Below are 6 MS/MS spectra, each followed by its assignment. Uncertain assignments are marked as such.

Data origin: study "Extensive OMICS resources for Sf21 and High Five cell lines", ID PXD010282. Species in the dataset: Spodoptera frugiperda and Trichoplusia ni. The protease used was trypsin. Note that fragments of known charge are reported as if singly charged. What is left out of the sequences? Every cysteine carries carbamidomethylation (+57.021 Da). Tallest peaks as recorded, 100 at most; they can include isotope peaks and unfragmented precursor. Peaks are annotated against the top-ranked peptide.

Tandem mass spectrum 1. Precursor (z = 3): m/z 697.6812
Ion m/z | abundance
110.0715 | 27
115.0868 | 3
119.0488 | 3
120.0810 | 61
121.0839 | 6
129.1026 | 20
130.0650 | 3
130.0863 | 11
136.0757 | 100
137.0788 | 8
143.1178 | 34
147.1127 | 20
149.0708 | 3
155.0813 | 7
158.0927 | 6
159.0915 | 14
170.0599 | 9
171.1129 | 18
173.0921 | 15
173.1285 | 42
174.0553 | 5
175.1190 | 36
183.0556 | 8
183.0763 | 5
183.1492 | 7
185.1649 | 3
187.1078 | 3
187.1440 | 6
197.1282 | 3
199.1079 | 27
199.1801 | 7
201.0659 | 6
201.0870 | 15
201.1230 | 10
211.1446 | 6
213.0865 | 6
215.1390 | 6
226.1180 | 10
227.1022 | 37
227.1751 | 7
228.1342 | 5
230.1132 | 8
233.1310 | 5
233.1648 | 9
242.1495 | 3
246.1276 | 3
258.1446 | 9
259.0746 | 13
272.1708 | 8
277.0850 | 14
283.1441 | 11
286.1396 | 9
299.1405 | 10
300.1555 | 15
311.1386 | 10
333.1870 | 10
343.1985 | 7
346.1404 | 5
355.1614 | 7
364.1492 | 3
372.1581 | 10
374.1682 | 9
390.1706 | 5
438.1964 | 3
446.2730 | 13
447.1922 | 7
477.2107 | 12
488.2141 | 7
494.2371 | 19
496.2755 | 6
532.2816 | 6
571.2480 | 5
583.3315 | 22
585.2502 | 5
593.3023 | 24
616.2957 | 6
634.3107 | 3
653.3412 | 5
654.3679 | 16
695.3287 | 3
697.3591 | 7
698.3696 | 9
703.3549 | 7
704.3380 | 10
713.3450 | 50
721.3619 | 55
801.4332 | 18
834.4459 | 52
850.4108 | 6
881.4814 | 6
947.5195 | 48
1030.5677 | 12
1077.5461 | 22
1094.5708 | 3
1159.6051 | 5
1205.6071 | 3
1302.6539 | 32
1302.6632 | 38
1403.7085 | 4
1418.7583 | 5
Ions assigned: 175.1190 y_1 +R; 333.1870 y_3 +AS; 446.2730 y_4 +L; 583.3315 y_5 +H; 654.3679 y_6 +A; 801.4332 y_7 +F; 1077.5461 y_9 +EF; 1205.6071 y_10 +Q; 1302.6632 y_11 +P; 1403.7085 y_12 +T; 201.1230 b_2 +SI; 158.0927 y_1-NH3; 173.1285 a_2; 355.1614 int(PQE); 374.1682 int(PEF); 488.2141 int(PEFN); 110.0715 Imm-H; 120.0810 Imm-F; 121.0839 Imm-F isotope
Possible identities:
* SIPEFNTPQEFFAHLASR 0.99
Formula: C96H139N25O28; Precursor mass error: -0.2 ppm; Source protein: Guanine nucleotide-binding protein-like 3 homolog (LOC118281266, A0A2H1W0I7); Protein's organism: Spodoptera frugiperda

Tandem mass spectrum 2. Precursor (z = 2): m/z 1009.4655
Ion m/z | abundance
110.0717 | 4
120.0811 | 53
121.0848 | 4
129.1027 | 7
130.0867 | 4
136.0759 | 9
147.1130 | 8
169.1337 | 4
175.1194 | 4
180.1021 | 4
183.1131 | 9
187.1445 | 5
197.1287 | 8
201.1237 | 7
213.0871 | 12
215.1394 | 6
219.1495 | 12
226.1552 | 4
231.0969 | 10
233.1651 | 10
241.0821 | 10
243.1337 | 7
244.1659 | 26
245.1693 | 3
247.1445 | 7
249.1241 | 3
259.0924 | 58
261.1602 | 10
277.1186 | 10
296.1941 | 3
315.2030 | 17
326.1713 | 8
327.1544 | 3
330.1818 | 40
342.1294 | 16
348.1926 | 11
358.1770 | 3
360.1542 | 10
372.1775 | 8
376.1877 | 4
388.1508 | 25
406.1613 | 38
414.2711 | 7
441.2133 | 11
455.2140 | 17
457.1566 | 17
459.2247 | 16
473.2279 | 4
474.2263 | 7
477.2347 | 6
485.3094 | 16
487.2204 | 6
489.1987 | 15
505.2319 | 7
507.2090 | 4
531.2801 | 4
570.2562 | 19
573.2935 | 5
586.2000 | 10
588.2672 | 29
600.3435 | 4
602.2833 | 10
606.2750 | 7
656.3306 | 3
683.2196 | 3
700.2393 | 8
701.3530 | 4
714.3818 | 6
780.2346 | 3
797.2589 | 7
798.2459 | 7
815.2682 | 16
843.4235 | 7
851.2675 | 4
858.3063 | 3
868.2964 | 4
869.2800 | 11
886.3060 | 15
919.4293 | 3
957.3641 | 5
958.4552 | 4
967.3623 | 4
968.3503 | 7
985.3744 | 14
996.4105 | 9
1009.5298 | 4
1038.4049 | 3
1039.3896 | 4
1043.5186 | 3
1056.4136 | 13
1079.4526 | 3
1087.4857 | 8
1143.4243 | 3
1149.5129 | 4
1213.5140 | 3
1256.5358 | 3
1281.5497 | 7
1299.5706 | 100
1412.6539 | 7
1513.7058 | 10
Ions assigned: 147.1130 y_1 +K; 244.1659 y_2 +P; 315.2030 y_3 +A; 414.2711 y_4 +V; 485.3094 y_5 +A; 714.3818 y_7 +NN(+0.98); 843.4235 y_8 +E; 958.4552 y_9 +D; 1087.4857 y_10 +E; 1299.5706 y_12 +PD; 1412.6539 y_13 +I; 1513.7058 y_14 +T; 259.0924 b_2 +EE; 406.1613 b_3 +F; 505.2319 b_4 +V; 606.2750 b_5 +T; 129.1027 y_1-H2O; 130.0867 y_1-NH3; 226.1552 y_2-H2O; 1281.5497 y_12-H2O; 241.0821 b_2-H2O; 388.1508 b_3-H2O; 487.2204 b_4-H2O; 588.2672 b_5-H2O; 701.3530 b_6-H2O; 231.0969 a_2; 477.2347 a_4; 183.1131 int(VT-H2O); 187.1445 int(TI-CO); 197.1287 int(TI-H2O); 201.1237 int(VT); 213.0871 int(PD); 215.1394 int(TI); 219.1495 int(FV-CO); 247.1445 int(FV); 249.1241 int(EF-CO); 277.1186 int(EF); 326.1713 int(IPD); 330.1818 int(FVT-H2O); 342.1294 int(PDE); 348.1926 int(FVT); 358.1770 int(EFV-H2O); 376.1877 int(EFV); 455.2140 int(IPDE); 457.1566 int(PDED); 586.2000 int(PDEDE); 700.2393 int(PDEDEN); 120.0811 Imm-F; 121.0848 Imm-F isotope; 245.1693 y_2 isotope
Possible identities:
* EEFVTIPDEDENN(+0.98)AVAPK 0.90
* EEFVTIPDEDEN(+0.98)NAVAPK 0.10
Localization is not certain.
Formula: C87H132N20O35; Precursor mass error: +0.0 ppm

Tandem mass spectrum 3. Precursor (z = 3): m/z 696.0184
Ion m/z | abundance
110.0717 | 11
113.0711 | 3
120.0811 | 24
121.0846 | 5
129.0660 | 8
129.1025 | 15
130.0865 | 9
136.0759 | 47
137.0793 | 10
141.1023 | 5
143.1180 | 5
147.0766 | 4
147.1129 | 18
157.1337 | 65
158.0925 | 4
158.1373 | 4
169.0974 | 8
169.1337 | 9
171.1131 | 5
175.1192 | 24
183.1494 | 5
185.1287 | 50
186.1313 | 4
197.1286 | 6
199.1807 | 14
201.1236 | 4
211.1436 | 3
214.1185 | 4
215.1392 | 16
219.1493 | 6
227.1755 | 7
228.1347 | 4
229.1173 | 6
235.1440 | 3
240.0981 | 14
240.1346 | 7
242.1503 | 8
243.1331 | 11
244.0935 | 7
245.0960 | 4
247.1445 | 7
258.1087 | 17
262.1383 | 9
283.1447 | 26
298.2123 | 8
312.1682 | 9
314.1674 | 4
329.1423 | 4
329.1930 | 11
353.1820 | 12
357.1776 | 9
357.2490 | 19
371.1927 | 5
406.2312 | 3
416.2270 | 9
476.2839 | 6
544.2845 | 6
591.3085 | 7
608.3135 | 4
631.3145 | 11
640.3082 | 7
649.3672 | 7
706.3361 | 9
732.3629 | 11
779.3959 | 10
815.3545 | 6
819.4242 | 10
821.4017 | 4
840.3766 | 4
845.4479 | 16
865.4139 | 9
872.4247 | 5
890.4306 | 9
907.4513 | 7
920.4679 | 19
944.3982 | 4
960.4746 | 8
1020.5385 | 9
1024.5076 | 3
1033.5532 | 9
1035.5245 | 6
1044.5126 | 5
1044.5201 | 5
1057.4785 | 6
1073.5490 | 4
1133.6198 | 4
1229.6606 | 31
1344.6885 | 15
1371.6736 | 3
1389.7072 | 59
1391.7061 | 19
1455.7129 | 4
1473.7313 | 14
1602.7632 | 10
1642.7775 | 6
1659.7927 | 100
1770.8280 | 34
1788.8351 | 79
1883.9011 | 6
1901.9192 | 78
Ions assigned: 175.1192 y_1 +R; 329.1930 y_3 +PG; 416.2270 y_4 +S; 544.2845 y_5 +Q; 631.3145 y_6 +S; 732.3629 y_7 +T; 845.4479 y_8 +L; 960.4746 y_9 +N(+0.98); 1073.5490 y_10 +L; 1229.6606 y_11 +R; 1344.6885 y_12 +D; 1473.7313 y_13 +E; 1602.7632 y_14 +E; 1659.7927 y_15 +G; 1788.8351 y_16 +E; 1901.9192 y_17 +L; 185.1287 b_2 +AL; 298.2123 b_3 +L; 158.0925 y_1-NH3; 312.1682 y_3-NH3; 1642.7775 y_15-NH3; 821.4017 y_15-H2O++; 1770.8280 y_16-H2O; 1883.9011 y_17-H2O; 157.1337 a_2; 197.1286 int(LT-H2O); 199.1807 int(LL-CO); 201.1236 int(LN(+0.98)-CO); 215.1392 int(LT); 227.1755 int(LL); 229.1173 int(LN(+0.98)); 243.1331 int(LE); 158.1373 a_2 isotope; 186.1313 b_2 isotope
Possible identities:
* ALLEGEEDRLN(+0.98)LTSQSPGR 0.99
Formula: C86H144N26O34; Precursor mass error: -0.2 ppm

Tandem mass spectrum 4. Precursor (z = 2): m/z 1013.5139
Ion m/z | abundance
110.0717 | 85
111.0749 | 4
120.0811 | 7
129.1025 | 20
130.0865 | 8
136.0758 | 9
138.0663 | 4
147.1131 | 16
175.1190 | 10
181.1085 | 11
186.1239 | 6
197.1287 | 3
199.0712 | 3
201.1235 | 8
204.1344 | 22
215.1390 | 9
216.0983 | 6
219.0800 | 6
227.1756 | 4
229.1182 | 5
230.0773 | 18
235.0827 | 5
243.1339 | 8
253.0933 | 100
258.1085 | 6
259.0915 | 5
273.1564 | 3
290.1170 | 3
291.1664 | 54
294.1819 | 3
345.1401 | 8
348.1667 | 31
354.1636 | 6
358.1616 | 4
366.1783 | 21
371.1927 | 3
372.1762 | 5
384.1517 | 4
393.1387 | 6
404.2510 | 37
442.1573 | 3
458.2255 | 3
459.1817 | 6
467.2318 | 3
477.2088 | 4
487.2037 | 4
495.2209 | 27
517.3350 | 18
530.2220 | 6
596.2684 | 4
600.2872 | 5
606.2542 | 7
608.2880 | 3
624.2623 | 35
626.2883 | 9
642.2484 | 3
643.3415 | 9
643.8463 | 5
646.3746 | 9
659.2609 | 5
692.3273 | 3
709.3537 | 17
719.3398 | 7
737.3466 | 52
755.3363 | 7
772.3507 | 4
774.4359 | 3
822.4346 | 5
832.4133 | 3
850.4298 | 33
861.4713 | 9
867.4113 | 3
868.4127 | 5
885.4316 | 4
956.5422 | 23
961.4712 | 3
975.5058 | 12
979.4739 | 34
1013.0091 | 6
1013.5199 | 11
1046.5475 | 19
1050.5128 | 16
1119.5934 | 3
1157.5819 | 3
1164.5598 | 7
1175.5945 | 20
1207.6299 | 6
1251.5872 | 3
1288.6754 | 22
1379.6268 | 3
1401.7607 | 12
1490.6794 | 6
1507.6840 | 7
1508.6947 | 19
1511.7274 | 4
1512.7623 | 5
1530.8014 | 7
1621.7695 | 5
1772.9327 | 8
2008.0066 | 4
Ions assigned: 147.1131 y_1 +K; 204.1344 y_2 +G; 291.1664 y_3 +S; 404.2510 y_4 +L; 517.3350 y_5 +I; 646.3746 y_6 +E; 774.4359 y_7 +Q; 861.4713 y_8 +S; 975.5058 y_9 +N; 1046.5475 y_10 +A; 1175.5945 y_11 +E; 1288.6754 y_12 +L; 1401.7607 y_13 +L; 1530.8014 y_14 +E; 1772.9327 y_16 +LE; 253.0933 b_2 +HD; 366.1783 b_3 +L; 495.2209 b_4 +E; 624.2623 b_5 +E; 737.3466 b_6 +L; 850.4298 b_7 +L; 979.4739 b_8 +E; 1050.5128 b_9 +A; 1164.5598 b_10 +N; 1251.5872 b_11 +S; 1508.6947 b_13 +QE; 1621.7695 b_14 +I; 129.1025 y_1-H2O; 130.0865 y_1-NH3; 186.1239 y_2-H2O; 273.1564 y_3-H2O; 1157.5819 y_11-H2O; 235.0827 b_2-H2O; 348.1667 b_3-H2O; 477.2088 b_4-H2O; 606.2542 b_5-H2O; 719.3398 b_6-H2O; 832.4133 b_7-H2O; 961.4712 b_8-H2O; 1490.6794 b_13-H2O; 596.2684 a_5; 709.3537 a_6; 822.4346 a_7; 1013.0091 p++; 201.1235 int(LS); 215.1390 int(LE-CO); 216.0983 int(SQ); 227.1756 int(LL); 229.1182 int(DL); 243.1339 int(LE); 258.1085 int(QE); 259.0915 int(EE); 345.1401 int(SQE); 354.1636 int(LEE-H2O); 358.1616 int(DLE); 371.1927 int(QEI); 372.1762 int(LEE); 458.2255 int(SQEI); 459.1817 int(NSQE); 487.2037 int(DLEE); 110.0717 Imm-H; 111.0749 Imm-H isotope
Possible identities:
* HDLEELLEANSQEILSGK picked at isotope +1 0.99
Formula: C86H141N23O33

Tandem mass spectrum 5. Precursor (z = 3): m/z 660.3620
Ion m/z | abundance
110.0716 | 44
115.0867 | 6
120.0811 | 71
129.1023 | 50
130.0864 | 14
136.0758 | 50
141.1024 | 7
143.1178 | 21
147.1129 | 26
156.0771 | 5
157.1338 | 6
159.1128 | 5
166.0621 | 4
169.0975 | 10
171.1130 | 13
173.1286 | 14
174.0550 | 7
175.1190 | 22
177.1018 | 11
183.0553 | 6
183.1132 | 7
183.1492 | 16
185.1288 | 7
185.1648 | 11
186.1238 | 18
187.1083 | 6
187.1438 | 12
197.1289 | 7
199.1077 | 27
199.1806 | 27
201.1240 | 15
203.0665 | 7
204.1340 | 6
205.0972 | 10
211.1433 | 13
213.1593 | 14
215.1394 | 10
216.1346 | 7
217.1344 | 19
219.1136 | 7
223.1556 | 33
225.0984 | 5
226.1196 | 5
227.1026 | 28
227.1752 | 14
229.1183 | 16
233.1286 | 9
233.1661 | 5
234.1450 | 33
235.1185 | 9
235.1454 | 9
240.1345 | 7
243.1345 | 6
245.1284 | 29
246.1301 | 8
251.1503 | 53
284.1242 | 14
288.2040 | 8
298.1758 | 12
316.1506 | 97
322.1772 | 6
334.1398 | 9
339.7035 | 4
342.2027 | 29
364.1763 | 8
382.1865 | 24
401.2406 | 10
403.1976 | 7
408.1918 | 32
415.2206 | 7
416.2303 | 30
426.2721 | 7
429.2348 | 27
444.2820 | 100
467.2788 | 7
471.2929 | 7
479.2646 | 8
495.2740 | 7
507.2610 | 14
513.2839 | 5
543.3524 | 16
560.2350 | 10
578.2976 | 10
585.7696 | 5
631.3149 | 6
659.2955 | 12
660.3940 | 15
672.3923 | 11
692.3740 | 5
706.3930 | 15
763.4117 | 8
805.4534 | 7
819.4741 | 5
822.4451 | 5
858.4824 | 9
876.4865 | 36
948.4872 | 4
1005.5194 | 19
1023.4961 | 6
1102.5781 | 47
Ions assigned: 147.1129 y_1 +K; 234.1450 y_2 +S; 444.2820 y_4 +PL; 543.3524 y_5 +V; 672.3923 y_6 +E; 819.4741 y_7 +F; 1005.5194 y_9 +EG; 186.1238 b_2 +GK; 706.3930 b_6; 805.4534 b_7 +V; 876.4865 b_8 +A; 1102.5781 b_10 +PE; 129.1023 y_1-H2O; 130.0864 y_1-NH3; 216.1346 y_2-H2O; 426.2721 y_4-H2O; 578.2976 y_11-H2O++; 169.0975 b_2-NH3; 141.1024 b_3-H2O++; 858.4824 b_8-H2O; 284.1242 int(PEG); 298.1758 int(PLS); 334.1398 int(EGF); 408.1918 int(PFY); 507.2610 int(PFYV); 560.2350 int(PEGFE); 120.0811 Imm-F; 136.0758 Imm-Y; 235.1454 y_2 isotope
Possible identities:
* GKLPFYVAPEGFEVPLSK picked at isotope +1 0.99
Formula: C96H144N20O25

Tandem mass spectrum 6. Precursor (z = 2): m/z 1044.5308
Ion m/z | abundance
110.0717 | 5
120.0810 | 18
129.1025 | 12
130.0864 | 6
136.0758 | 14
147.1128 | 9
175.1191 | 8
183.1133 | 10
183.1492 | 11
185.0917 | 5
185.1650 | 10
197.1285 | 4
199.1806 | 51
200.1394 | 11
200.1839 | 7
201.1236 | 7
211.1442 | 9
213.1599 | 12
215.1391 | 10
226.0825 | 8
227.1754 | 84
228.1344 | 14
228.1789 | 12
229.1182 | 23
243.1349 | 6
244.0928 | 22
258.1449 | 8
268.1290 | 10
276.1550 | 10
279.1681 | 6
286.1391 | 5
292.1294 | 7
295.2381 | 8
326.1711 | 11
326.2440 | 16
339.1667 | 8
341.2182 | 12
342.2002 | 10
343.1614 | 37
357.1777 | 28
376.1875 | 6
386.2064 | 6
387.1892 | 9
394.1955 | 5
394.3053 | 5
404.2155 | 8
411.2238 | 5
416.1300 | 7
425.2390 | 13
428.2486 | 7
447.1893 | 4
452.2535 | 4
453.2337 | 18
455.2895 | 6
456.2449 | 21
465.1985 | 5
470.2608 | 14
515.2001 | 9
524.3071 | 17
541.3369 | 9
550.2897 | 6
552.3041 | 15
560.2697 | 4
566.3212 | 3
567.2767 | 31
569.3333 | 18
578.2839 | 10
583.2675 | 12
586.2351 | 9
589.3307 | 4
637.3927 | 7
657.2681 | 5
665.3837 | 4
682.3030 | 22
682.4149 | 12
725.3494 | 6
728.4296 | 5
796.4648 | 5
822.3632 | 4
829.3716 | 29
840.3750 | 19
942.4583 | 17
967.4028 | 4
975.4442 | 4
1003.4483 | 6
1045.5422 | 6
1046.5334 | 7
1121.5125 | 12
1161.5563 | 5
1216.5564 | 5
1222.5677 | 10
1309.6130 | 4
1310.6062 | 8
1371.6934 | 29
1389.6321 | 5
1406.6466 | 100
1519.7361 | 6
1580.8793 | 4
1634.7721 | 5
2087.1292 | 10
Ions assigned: none made
Possible identities: no confident match